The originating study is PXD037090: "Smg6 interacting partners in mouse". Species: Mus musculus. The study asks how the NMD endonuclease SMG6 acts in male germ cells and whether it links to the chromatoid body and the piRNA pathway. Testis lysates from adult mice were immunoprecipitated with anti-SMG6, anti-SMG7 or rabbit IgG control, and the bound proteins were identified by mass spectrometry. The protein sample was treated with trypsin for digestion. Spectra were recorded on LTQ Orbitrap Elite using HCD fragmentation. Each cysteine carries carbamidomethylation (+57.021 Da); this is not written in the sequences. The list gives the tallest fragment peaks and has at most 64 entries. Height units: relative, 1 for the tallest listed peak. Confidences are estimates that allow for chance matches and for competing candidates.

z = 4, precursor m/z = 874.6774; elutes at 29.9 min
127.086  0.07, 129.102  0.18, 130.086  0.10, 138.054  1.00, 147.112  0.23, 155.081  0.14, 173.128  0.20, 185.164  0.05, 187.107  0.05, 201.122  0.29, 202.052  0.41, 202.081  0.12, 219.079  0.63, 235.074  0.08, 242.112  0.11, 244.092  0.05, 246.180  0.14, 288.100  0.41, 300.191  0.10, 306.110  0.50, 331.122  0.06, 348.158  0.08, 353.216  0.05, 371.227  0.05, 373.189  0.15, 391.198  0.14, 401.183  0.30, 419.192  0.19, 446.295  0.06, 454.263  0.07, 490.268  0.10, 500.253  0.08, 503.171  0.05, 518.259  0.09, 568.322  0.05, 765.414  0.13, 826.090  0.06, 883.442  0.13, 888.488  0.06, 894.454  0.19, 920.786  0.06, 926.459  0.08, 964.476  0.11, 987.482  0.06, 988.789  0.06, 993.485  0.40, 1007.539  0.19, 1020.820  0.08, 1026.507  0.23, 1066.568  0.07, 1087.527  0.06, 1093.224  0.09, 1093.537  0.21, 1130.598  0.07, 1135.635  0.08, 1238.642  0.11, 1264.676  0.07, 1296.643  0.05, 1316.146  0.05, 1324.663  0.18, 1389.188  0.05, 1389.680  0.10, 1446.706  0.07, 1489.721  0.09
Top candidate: AM[Oxidation]SLVSNEGDSEQNEIRNLQEKLESTMSLVK [99%]
Theoretical neutral mass: 3494.6869 Da
Mass error: -1.8 ppm
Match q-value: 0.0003
Source protein: Inositol 1,4,5-trisphosphate-gated calcium channel ITPR2 (Itpr2, Q9Z329)
Location: 2631-2661
Organism: Mus musculus
Measured neutral mass: 3494.680 Da
Residues the ladder does not order: A1-M2, G9-D10, S11-E12, N14-I16, R17-Q20, S25-M27, S28-L29
Fragment annotation: y1 at 147.112; y2 at 246.180; y4 at 446.295; y7 at 765.414; y8 at 894.454; y9 at 1007.539; y10 at 1135.635; y10(2+) at 568.322; y11 at 1264.676; y15(2+) at 888.488; y18(2+) at 1066.568; y19(2+) at 1130.598; y21(2+) at 1238.642; y21(3+) at 826.090; y23(2+) at 1324.663; y23(3+) at 883.442; y24(2+) at 1389.188; y24(3+) at 926.459; y25(3+) at 964.476; y26(2+) at 1489.721; y26(3+) at 993.485; y27(3+) at 1026.507; y29(3+) at 1093.224; b2 at 219.079; b3 at 306.110; b4 at 419.192; b5 at 518.259; y1-H2O at 129.102; y1-NH3 at 130.086; y23-NH3(2+) at 1316.146; b2-CH4SO at 155.081; b3-CH4SO at 242.112; b3-H2O at 288.100; b4-H2O at 401.183; b5-CH4SO at 454.263; b5-H2O at 500.253; a4 at 391.198; a5 at 490.268; internal SL-CO at 173.128; internal VS at 187.107; internal SL at 201.122; internal SN at 202.081; internal M[Oxidation]S at 235.074; internal NE at 244.092; internal SLV at 300.191; internal SNE at 331.122; internal M[Oxidation]SL at 348.158; internal EKL-H2O at 353.216; internal EKL at 371.227; y24(2+) 13C at 1389.680